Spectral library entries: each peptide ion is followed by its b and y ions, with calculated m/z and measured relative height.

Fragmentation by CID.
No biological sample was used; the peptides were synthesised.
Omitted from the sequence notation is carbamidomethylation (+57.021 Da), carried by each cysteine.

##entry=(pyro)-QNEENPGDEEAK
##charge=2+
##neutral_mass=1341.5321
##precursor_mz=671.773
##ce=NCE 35
| MZ | RelativeIntensity | assignment |
| :-: | :-: | :-: |
| 226.08 | 20 | b2+ |
| 347.19 | 20 | y3+ |
| 355.12 | 120 | b3+ |
| 373.17 | 30 | y7++ |
| 476.24 | 50 | y4+ |
| 484.17 | 170 | b4+ |
| 559.24 | 30 | y10++ |
| 591.26 | 30 | y5+ |
| 598.21 | 350 | b5+ |
| 648.28 | 40 | y6+ |
| 695.26 | 10 | b6+ |
| 745.34 | 999 | y7+ |
| 752.28 | 10 | b7+ |
| 859.38 | 220 | y8+ |
| 867.31 | 30 | b8+ |
| 988.42 | 30 | y9+ |
| 996.35 | 20 | b9+ |
| 1125.40 | 20 | b10+ |
| 1196.43 | 30 | b11+ |

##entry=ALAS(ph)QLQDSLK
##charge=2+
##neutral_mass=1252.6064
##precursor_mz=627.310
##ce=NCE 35
| MZ | RelativeIntensity | assignment |
| :-: | :-: | :-: |
| 185.13 | 120 | b2+ |
| 256.17 | 160 | b3+ |
| 260.20 | 110 | y2+ |
| 295.66 | 30 | y5++ |
| 347.23 | 420 | y3+ |
| 352.20 | 40 | y6++ |
| 416.23 | 40 | y7++ |
| 423.16 | 70 | b4+ |
| 462.26 | 789 | y4+ |
| 499.73 | 80 | y8++ |
| 535.25 | 490 | y9++ |
| 551.22 | 190 | b5+ |
| 590.31 | 999 | y5+ |
| 591.79 | 470 | y10++ |
| 664.31 | 80 | b6+ |
| 703.40 | 440 | y6+ |
| 792.37 | 170 | b7+ |
| 831.46 | 150 | y7+ |
| 907.39 | 350 | b8+ |
| 994.42 | 60 | b9+ |
| 998.46 | 420 | y8+ |
| 1069.49 | 390 | y9+ |
| 1107.51 | 90 | b10+ |

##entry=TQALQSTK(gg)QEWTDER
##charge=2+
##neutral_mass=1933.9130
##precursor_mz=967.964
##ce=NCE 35
| MZ | RelativeIntensity | assignment |
| :-: | :-: | :-: |
| 301.15 | 170 | b3+ |
| 304.16 | 380 | y2+ |
| 414.23 | 120 | b4+ |
| 419.19 | 130 | y3+ |
| 520.24 | 380 | y4+ |
| 542.29 | 130 | b5+ |
| 603.28 | 20 | y8++ |
| 629.33 | 30 | b6+ |
| 653.80 | 20 | y9++ |
| 697.32 | 30 | y10++ |
| 706.32 | 759 | y5+ |
| 708.35 | 10 | b11++ |
| 730.37 | 50 | b7+ |
| 761.35 | 70 | y11++ |
| 816.39 | 20 | b13++ |
| 817.89 | 290 | y12++ |
| 835.36 | 639 | y6+ |
| 853.41 | 589 | y13++ |
| 917.44 | 30 | y14++ |
| 972.51 | 10 | b8+ |
| 1100.57 | 190 | b9+ |
| 1205.55 | 460 | y8+ |
| 1229.61 | 290 | b10+ |
| 1306.60 | 460 | y9+ |
| 1393.63 | 999 | y10+ |
| 1415.69 | 260 | b11+ |
| 1516.74 | 130 | b12+ |
| 1521.69 | 380 | y11+ |
| 1631.77 | 320 | b13+ |
| 1634.78 | 100 | y12+ |
| 1705.81 | 80 | y13+ |
| 1760.81 | 70 | b14+ |

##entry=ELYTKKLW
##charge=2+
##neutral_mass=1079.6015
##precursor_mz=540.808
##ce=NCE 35
| MZ | RelativeIntensity | assignment |
| :-: | :-: | :-: |
| 205.10 | 333 | y1+ |
| 243.13 | 222 | b2+ |
| 318.18 | 222 | y2+ |
| 419.74 | 999 | y6++ |
| 446.28 | 222 | y3+ |
| 476.29 | 555 | y7++ |
| 574.37 | 222 | y4+ |
| 675.42 | 444 | y5+ |
| 763.43 | 222 | b6+ |
| 838.48 | 666 | y6+ |
| 876.52 | 444 | b7+ |

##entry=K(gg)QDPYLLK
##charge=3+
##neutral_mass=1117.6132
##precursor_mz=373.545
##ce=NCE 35
| MZ | RelativeIntensity | assignment |
| :-: | :-: | :-: |
| 130.60 | 170 | y2++ |
| 147.11 | 450 | y1+ |
| 186.11 | 230 | b2++ |
| 187.14 | 90 | y3++ |
| 260.20 | 529 | y2+ |
| 268.68 | 80 | y4++ |
| 292.15 | 90 | b4++ |
| 317.20 | 999 | y5++ |
| 373.28 | 20 | y3+ |
| 374.72 | 10 | y6++ |
| 430.22 | 320 | b6++ |
| 438.74 | 140 | y7++ |
| 486.23 | 639 | b3+ |
| 536.34 | 150 | y4+ |
| 583.28 | 110 | b4+ |
| 633.40 | 719 | y5+ |
| 746.35 | 40 | b5+ |
| 748.42 | 310 | y6+ |
| 859.43 | 30 | b6+ |

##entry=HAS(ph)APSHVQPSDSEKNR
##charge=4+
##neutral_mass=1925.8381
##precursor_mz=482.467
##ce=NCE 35
| MZ | RelativeIntensity | assignment |
| :-: | :-: | :-: |
| 175.12 | 40 | y1+ |
| 209.10 | 250 | b2+ |
| 211.78 | 10 | y5+++ |
| 272.60 | 40 | b5++ |
| 273.65 | 20 | y4++ |
| 279.14 | 20 | y7+++ |
| 289.16 | 110 | y2+ |
| 311.49 | 10 | y8+++ |
| 317.17 | 999 | y5++ |
| 364.83 | 20 | b10+++ |
| 374.68 | 40 | y6++ |
| 384.64 | 300 | b7++ |
| 387.19 | 40 | y10+++ |
| 393.84 | 30 | b11+++ |
| 417.26 | 250 | y3+ |
| 418.20 | 90 | y7++ |
| 432.88 | 200 | y11+++ |
| 434.18 | 190 | b8++ |
| 447.14 | 70 | b4+ |
| 461.19 | 70 | b13+++ |
| 466.73 | 549 | y8++ |
| 494.24 | 270 | y13+++ |
| 498.21 | 320 | b9++ |
| 504.20 | 10 | b14+++ |
| 517.92 | 330 | y14+++ |
| 530.75 | 80 | y9++ |
| 544.19 | 40 | b5+ |
| 546.30 | 80 | y4+ |
| 546.90 | 50 | b15+++ |
| 573.59 | 100 | y15+++ |
| 580.29 | 330 | y10++ |
| 584.92 | 40 | b16+++ |
| 590.25 | 70 | b11++ |
| 597.27 | 20 | y16+++ |
| 631.22 | 30 | b6+ |
| 633.33 | 110 | y5+ |
| 647.76 | 430 | b12++ |
| 648.82 | 200 | y11++ |
| 691.28 | 20 | b13++ |
| 692.33 | 60 | y12++ |
| 740.86 | 60 | y13++ |
| 748.36 | 80 | y6+ |
| 755.80 | 20 | b14++ |
| 768.28 | 40 | b7+ |
| 835.39 | 20 | y7+ |
| 867.35 | 20 | b8+ |
| 932.44 | 110 | y8+ |
| 995.41 | 60 | b9+ |

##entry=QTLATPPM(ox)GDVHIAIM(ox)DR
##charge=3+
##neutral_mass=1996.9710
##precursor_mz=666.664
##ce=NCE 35
| MZ | RelativeIntensity | assignment |
| :-: | :-: | :-: |
| 230.11 | 20 | b2+ |
| 414.23 | 20 | b4+ |
| 436.23 | 30 | y7++ |
| 485.76 | 150 | y8++ |
| 515.28 | 30 | b5+ |
| 550.27 | 20 | y4+ |
| 571.78 | 10 | y10++ |
| 612.34 | 130 | b6+ |
| 621.30 | 60 | y5+ |
| 632.80 | 10 | b12++ |
| 645.30 | 20 | y11++ |
| 693.83 | 30 | y12++ |
| 734.39 | 30 | y6+ |
| 742.36 | 999 | y13++ |
| 792.88 | 250 | y14++ |
| 828.40 | 160 | y15++ |
| 871.45 | 10 | y7+ |
| 884.94 | 210 | y16++ |
| 912.44 | 10 | b17++ |

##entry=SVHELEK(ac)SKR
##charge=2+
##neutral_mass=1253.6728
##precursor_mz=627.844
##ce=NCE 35
| MZ | RelativeIntensity | assignment |
| :-: | :-: | :-: |
| 303.21 | 10 | y2+ |
| 324.17 | 70 | b3+ |
| 390.25 | 50 | y3+ |
| 453.21 | 110 | b4+ |
| 466.26 | 20 | y7++ |
| 534.79 | 999 | y8++ |
| 560.35 | 110 | y4+ |
| 566.29 | 60 | b5+ |
| 584.33 | 40 | y9++ |
| 689.39 | 160 | y5+ |
| 695.34 | 60 | b6+ |
| 802.48 | 260 | y6+ |
| 865.44 | 50 | b7+ |
| 931.52 | 260 | y7+ |
| 952.47 | 30 | b8+ |
| 1068.58 | 50 | y8+ |
| 1080.57 | 40 | b9+ |

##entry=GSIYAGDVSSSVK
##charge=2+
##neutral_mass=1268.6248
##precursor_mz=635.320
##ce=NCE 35
| MZ | RelativeIntensity | assignment |
| :-: | :-: | :-: |
| 258.14 | 60 | b3+ |
| 333.21 | 50 | y3+ |
| 361.19 | 20 | y7++ |
| 420.25 | 220 | y4+ |
| 421.21 | 160 | b4+ |
| 492.25 | 300 | b5+ |
| 507.28 | 330 | y5+ |
| 549.27 | 40 | b6+ |
| 563.29 | 120 | y11++ |
| 606.35 | 80 | y6+ |
| 664.29 | 40 | b7+ |
| 721.37 | 120 | y7+ |
| 763.36 | 120 | b8+ |
| 778.39 | 999 | y8+ |
| 849.43 | 559 | y9+ |
| 850.39 | 360 | b9+ |
| 937.43 | 40 | b10+ |
| 1012.49 | 390 | y10+ |
| 1024.46 | 20 | b11+ |
| 1123.53 | 50 | b12+ |